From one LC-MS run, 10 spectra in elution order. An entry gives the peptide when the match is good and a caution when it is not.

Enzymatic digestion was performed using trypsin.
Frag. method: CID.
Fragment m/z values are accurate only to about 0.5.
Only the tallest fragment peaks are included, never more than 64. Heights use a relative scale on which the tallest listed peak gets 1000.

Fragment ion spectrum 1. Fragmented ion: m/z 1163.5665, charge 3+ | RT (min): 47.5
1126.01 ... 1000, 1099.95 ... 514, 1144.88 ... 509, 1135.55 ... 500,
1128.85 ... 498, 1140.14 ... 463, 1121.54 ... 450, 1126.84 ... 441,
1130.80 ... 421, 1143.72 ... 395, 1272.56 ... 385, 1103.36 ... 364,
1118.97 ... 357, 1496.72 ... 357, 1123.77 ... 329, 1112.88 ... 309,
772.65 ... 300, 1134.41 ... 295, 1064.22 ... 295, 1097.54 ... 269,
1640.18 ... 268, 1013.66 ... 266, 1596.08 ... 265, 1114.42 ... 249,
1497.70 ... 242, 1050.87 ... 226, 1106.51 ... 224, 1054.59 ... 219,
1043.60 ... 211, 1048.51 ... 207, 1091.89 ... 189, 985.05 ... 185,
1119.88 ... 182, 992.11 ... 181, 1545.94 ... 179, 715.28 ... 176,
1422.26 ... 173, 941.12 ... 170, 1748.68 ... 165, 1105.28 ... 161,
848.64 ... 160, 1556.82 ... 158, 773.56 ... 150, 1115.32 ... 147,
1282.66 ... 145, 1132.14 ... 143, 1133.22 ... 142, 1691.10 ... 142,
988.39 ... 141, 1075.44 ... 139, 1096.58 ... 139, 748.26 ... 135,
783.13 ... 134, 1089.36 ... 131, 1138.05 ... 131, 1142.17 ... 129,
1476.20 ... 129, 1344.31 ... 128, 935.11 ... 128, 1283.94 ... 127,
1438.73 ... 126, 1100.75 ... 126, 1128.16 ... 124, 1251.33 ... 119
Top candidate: IPSTVDSNYQQSSVNQPVN(+0.98)AMSSQAANARPTPK
Assignment confidence: 40%
Could also be: IPSTVDSNYQQSSVNQPVNAMSSQ(+0.98)AANARPTPK, probability 15%; IPSTVDSNYQQSSVNQ(+0.98)PVNAMSSQAANARPTPK, probability 5%; IPSTVDSNYQQSSVNQPVNAMSSQAAN(+0.98)ARPTPK, probability 5%; something else, probability 35%
The fragments leave the site open.
Precursor neutral mass: 3487.678 Da
Ion assignments, taking the likeliest candidate:
935.11 y18^2+
992.11 y19^2+
1126.01 y32^3+
1128.85 y22^2+
1282.66 b24^2+
1438.73 y27^2+
1545.94 y29^2+
1640.18 y31^2+
1748.68 b16

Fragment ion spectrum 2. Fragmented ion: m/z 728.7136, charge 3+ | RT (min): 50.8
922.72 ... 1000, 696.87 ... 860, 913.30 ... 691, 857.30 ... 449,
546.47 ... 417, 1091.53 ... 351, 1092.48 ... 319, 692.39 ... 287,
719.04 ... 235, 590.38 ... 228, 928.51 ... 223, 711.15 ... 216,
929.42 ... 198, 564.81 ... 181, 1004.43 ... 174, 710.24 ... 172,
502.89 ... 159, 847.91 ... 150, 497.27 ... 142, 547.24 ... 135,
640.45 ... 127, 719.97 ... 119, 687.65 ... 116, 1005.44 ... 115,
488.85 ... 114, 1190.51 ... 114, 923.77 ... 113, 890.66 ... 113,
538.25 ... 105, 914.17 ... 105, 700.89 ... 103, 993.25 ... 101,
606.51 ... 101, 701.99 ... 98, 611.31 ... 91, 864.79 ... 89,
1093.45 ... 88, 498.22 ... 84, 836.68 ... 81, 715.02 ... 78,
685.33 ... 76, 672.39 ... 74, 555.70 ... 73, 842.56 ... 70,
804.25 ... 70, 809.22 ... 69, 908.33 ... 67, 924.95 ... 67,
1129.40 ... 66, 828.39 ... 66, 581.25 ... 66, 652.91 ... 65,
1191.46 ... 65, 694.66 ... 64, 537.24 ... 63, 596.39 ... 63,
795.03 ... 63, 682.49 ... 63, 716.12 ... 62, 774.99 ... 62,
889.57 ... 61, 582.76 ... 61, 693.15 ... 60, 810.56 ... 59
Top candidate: no peptide assigned
Precursor neutral mass: 2183.119 Da

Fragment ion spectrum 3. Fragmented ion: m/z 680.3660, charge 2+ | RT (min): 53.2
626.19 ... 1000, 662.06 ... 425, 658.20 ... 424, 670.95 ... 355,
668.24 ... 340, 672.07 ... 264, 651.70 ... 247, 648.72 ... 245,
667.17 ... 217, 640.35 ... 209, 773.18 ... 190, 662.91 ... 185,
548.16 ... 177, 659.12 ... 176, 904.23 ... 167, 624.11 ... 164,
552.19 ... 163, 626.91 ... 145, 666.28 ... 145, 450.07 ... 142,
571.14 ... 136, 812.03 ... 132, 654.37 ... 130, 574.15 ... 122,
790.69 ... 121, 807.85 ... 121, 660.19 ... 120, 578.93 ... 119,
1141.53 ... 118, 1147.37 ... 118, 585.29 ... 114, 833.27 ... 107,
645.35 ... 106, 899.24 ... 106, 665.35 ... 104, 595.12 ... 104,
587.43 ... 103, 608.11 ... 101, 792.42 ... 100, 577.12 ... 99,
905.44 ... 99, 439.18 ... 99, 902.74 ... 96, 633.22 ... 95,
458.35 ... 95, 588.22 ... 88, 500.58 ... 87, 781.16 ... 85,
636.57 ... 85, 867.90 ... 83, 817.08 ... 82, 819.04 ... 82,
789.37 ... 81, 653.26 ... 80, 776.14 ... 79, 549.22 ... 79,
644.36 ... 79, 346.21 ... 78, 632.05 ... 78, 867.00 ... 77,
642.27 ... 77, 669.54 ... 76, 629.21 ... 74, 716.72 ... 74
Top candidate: no confident match
Precursor neutral mass: 1358.717 Da

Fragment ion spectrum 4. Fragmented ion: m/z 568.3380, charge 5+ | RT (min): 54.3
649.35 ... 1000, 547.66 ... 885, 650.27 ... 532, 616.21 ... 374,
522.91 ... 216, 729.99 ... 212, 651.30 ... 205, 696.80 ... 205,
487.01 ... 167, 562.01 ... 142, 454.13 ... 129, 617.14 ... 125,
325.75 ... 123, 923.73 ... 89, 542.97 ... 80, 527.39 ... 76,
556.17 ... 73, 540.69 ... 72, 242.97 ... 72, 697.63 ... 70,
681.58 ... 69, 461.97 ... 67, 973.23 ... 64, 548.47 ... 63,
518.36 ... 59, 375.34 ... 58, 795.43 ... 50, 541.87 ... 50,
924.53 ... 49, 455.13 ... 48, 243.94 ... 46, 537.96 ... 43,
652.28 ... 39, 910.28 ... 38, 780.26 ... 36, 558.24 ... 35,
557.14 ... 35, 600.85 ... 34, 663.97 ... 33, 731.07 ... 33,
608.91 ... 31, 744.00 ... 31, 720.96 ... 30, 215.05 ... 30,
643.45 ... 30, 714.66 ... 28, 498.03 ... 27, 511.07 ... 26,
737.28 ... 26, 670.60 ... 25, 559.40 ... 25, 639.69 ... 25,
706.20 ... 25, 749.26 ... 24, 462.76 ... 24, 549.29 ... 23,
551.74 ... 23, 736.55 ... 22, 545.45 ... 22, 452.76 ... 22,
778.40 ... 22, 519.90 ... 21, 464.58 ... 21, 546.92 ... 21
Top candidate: IEPPPKVPEPPKKPVPEEVVPVPIPK selected as M+1
Assignment confidence: 25%
Could also be: something else, probability 75%
Precursor neutral mass: 2836.654 Da (M+1 peak)
Ion assignments:
215.05 a2
242.97 b2
325.75 y6^2+
454.13 y4
455.13 y4 13C
542.97 b10^2+
696.80 b19^3+
729.99 b20^3+
749.26 y7

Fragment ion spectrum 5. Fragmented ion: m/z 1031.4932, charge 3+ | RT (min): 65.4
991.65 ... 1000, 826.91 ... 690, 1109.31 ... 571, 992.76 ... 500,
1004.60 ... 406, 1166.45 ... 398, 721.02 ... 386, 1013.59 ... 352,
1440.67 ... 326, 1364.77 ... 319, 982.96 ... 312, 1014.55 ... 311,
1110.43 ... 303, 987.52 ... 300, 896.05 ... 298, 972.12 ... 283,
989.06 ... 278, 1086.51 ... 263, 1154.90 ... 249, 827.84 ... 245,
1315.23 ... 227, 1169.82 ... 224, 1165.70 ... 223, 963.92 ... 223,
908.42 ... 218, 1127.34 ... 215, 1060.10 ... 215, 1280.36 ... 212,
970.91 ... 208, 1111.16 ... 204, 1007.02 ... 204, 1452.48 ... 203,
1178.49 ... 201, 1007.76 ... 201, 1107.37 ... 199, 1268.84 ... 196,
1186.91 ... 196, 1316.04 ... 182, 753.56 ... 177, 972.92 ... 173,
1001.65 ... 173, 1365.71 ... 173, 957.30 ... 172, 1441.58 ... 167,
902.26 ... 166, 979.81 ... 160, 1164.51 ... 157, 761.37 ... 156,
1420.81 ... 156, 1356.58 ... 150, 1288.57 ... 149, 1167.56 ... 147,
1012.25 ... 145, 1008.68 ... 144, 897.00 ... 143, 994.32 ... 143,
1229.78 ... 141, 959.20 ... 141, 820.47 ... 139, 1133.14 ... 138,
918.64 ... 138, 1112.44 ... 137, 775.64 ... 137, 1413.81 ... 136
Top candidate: VITNQYNSPTGLYSSENISN(+0.98)FNNAVESK selected as M+1
Assignment confidence: 30%
Could also be: VITN(+0.98)QYNSPTGLYSSEN(+0.98)ISNFNNAVESK, probability 15%; VITNQ(+0.98)YNSPTGLYSSEN(+0.98)ISNFNNAVESK, probability 10%; VITNQYN(+0.98)SPTGLYSSEN(+0.98)ISNFNNAVESK, probability 10%; something else, probability 35%
Precursor neutral mass: 3091.458 Da (M+1 peak)
Ion assignments, taking the likeliest candidate:
761.37 y7
908.42 y8
959.20 y17^2+
987.52 y18^2+
991.65 b18^2+
1086.51 y20^2+
1166.45 b21^2+
1268.84 y23^2+
1280.36 b23^2+
1288.57 b12

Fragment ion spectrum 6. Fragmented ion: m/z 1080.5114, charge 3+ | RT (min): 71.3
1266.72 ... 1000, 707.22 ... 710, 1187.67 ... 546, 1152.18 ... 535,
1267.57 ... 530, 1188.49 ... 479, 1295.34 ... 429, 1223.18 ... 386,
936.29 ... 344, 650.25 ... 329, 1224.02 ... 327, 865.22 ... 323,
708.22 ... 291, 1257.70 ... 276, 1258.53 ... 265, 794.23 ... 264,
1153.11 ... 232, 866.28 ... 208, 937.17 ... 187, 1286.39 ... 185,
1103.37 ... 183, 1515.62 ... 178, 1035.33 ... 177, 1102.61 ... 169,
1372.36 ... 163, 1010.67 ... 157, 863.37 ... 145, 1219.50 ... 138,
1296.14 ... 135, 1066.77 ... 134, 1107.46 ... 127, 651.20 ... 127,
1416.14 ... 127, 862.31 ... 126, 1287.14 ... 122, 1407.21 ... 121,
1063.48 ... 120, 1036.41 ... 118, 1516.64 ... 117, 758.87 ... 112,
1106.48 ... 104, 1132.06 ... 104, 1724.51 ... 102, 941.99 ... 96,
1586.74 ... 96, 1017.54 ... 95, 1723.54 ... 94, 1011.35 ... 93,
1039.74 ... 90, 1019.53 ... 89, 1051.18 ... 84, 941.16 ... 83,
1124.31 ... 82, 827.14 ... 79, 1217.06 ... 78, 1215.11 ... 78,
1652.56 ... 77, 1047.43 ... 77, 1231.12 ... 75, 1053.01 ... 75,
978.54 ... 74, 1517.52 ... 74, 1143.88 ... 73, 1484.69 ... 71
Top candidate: FC(+57.02)QEFQHYPAMGGVAPQALAVAASGPGSSFR selected as M+1
Assignment confidence: 90%
Calculated mass: 3237.5124 Da
Precursor neutral mass: 3238.512 Da (M+1 peak)
Order not shown by the fragments: F1-V14, P16-A18, P26-G27, S28-R31
Ion assignments:
650.25 y6
651.20 y6 13C
707.22 y7
708.22 y7 13C
794.23 y8
862.31 b15^2+
865.22 y9
866.28 y9 13C
936.29 y10
937.17 y10 13C
1010.67 b18^2+
1035.33 y11
1036.41 y11 13C
1066.77 b19^2+
1102.61 b20^2+
1106.48 y12
1152.18 b21^2+
1187.67 b22^2+
1219.50 y13
1223.18 b23^2+
1266.72 b24^2+
1295.34 b25^2+
1372.36 b27^2+
1515.62 y16
1516.64 y16 13C
1586.74 y17
1652.56 b14
1723.54 b15
1724.51 b15 13C

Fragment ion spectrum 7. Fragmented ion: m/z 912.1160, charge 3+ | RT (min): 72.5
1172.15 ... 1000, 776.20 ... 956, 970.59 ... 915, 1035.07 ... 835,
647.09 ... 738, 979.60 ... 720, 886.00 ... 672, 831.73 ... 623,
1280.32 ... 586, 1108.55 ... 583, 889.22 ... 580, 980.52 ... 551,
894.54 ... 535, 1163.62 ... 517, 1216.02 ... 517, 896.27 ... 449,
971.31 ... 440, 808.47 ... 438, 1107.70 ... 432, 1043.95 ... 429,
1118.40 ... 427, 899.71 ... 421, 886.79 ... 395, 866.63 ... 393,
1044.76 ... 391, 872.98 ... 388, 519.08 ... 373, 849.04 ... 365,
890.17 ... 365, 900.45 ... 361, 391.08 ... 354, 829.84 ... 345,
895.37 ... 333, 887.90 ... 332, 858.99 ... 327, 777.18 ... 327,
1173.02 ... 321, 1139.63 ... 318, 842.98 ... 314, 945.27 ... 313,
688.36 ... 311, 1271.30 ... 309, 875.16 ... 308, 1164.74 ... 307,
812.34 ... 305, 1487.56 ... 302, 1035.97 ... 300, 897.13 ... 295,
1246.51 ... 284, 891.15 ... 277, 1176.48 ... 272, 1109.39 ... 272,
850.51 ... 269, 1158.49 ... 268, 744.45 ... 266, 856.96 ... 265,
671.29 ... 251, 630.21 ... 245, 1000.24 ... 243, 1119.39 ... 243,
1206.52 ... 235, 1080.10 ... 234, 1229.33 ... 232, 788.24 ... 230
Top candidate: EITSHFQTTLTDIQTQIEQQSER selected as M+1
Assignment confidence: 90%
Calculated mass: 2732.3253 Da
Precursor neutral mass: 2733.326 Da (M+1 peak)
Order not shown by the fragments: E1-L10, T11-I13
Ion assignments:
391.08 y3
519.08 y4
630.21 b11^2+ or y5-17
647.09 y5
671.29 y11-18^2+
744.45 b13^2+
776.20 y6
777.18 y6 13C
788.24 y13^2+
808.47 b14^2+
858.99 b15^2+
889.22 y7
890.17 y7 13C
979.60 b17^2+
1000.24 y8-17
1043.95 b18^2+
1118.40 y9
1119.39 y9 13C
1158.49 b10
1172.15 b20^2+
1206.52 b21-18^2+
1216.02 b21^2+
1229.33 y10-17
1246.51 y10
1280.32 b22^2+
1487.56 b13

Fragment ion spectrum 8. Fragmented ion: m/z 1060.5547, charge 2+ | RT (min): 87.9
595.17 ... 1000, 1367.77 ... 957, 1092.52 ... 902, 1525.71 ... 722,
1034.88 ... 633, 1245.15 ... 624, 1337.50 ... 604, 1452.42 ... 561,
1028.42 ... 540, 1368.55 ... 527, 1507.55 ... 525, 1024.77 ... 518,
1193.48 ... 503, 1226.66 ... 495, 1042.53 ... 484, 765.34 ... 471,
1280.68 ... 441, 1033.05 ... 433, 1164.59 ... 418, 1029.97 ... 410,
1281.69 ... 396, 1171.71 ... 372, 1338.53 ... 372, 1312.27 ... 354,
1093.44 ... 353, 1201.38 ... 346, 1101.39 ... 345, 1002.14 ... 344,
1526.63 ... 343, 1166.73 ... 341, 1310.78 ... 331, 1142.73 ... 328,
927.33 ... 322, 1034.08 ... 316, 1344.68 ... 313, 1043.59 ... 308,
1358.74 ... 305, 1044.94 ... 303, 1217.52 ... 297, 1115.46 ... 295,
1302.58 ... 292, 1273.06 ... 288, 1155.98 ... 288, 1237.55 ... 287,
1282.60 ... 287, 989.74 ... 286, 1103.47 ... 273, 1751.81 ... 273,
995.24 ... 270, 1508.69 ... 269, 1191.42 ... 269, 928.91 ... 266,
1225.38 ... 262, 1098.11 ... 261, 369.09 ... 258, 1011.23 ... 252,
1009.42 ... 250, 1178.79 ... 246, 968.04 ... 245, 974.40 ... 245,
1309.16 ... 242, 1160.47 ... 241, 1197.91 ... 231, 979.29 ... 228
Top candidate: GLLDGLVN(+0.98)GSTPMVGIPEPPR
Assignment confidence: 80%
Could also be: something else, probability 20%
Precursor neutral mass: 2119.095 Da
Ion assignments:
369.09 y3
595.17 y5
765.34 y7
927.33 b10
995.24 y9
1011.23 b11-17
1028.42 b11
1092.52 y10
1093.44 y10 13C
1193.48 y11
1280.68 y12
1281.69 y12 13C
1337.50 y13
1338.53 y13 13C
1452.42 y14
1525.71 b16
1526.63 b16 13C
1751.81 b18

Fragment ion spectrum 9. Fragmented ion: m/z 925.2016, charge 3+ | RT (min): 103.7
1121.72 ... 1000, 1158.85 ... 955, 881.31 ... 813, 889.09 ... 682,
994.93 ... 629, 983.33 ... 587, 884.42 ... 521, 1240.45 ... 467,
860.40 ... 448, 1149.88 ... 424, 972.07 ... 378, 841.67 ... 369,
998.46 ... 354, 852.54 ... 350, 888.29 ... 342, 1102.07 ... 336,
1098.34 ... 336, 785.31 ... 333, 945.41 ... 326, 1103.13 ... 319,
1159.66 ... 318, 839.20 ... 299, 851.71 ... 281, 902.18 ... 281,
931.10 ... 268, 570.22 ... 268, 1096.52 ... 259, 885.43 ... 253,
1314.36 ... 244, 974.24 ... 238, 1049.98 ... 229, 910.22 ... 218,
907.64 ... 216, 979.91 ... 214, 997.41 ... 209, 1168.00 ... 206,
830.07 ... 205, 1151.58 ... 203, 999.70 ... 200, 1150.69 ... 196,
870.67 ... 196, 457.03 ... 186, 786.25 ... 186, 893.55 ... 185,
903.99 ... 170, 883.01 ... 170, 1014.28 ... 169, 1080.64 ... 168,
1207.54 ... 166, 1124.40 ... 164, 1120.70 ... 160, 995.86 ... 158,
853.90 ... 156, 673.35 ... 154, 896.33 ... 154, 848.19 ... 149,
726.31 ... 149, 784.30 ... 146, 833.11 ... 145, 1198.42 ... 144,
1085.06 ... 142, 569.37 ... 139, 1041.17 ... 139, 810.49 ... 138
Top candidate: IKDVIPQGAIN(+0.98)ELTALVLVNTIYFK
Assignment confidence: 45%
Could also be: IKDVIPQ(+0.98)GAINELTALVLVNTIYFK, probability 40%; IKDVIPQGAINELTALVLVNTIYFK selected as M+1, probability 5%
Precursor neutral mass: 2772.583 Da
Ion assignments, taking the likeliest candidate:
457.03 y3
569.37 b5
570.22 y4
785.31 y6
786.25 y6 13C
884.42 y7
885.43 y7 13C
889.09 b17^2+
945.41 b18^2+
994.93 b19^2+
997.41 y8
1096.52 y9
1240.45 b23^2+
1314.36 b24^2+

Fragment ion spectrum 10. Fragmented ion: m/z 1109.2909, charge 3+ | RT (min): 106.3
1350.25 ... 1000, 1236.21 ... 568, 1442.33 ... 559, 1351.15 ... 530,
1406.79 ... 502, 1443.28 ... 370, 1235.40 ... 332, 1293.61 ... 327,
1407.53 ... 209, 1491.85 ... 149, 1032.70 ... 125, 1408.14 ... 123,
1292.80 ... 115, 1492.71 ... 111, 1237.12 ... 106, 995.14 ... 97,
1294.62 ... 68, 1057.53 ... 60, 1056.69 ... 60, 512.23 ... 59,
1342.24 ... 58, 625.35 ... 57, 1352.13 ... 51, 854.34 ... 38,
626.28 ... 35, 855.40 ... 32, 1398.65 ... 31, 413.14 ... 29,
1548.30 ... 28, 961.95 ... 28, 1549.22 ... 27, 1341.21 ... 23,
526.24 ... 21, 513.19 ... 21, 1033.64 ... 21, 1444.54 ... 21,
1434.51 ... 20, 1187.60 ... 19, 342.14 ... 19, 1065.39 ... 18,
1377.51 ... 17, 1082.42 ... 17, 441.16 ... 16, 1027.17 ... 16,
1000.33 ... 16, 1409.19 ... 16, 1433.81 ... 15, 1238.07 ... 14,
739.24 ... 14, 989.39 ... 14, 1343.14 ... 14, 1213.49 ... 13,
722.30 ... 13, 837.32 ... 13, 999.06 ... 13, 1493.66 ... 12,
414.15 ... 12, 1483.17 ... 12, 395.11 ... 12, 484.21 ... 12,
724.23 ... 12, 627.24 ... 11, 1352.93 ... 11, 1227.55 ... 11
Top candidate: ILVLGQIPN(+0.98)TNIYRNVNDYREVILIPGVK selected as M+1
Assignment confidence: 30%
Could also be: ILVLGQ(+0.98)IPNTNIYRNVNDYREVILIPGVK selected as M+1, probability 10%; something else, probability 60%
Precursor neutral mass: 3324.851 Da (M+1 peak)
Ion assignments, taking the likeliest candidate:
1032.70 b10-18
1235.40 b21-18^2+
1293.61 b22^2+
1341.21 b23-18^2+
1350.25 b23^2+
1406.79 b24^2+